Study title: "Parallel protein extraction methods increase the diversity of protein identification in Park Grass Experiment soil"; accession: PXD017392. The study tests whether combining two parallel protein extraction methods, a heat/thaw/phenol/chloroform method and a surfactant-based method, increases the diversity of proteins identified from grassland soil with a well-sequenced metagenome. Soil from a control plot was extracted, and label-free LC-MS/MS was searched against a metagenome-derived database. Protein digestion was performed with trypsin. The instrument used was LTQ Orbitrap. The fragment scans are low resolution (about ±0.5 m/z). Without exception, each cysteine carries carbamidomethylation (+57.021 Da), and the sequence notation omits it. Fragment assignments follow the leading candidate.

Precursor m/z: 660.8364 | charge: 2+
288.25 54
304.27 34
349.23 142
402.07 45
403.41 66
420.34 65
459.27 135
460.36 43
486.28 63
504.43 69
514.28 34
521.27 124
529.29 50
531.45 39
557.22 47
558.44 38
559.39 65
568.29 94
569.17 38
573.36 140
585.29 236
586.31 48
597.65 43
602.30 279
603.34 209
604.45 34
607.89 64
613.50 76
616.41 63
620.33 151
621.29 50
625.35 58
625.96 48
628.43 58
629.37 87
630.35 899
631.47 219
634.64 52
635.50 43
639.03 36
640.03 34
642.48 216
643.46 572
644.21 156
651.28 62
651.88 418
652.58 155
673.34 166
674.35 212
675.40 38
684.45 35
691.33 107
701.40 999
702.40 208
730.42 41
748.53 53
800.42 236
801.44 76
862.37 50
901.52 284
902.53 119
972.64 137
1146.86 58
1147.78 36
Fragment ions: y7 701.40 | y6 630.35 | prec-H2O 2+ 651.88 | y9 901.52 | b6-H2O 602.30 | y8 800.42 | y6 13C 631.47 | b7-NH3 674.35 | y7 13C 702.40 | b7-H2O 673.34 | b6 620.33 | b3 349.23 | y5 573.36 | y10 972.64 | y4 459.27 | b5 521.27 | y9 13C 902.53 | b7 691.33 | y11 2+ 568.29 | y8 13C 801.44 | b4 420.34 | y12 2+ 625.35 | y2 288.25 | b8 748.53 | b6 13C 621.29 | b9 862.37 | y4 13C 460.36 | b8-H2O 730.42 | b7-NH3 13C 675.40 | y7-NH3 684.45
Putative IDs:
1) ANYATVAGNGNLR 99%
Modified residues: none
Chemical formula: C55H89N19O19
Calculated mass: 1319.6582 Da
Error: +0.0 ppm
Explained intensity: 65%
Bond coverage: 10 of 12
Measured neutral mass: 1319.658 Da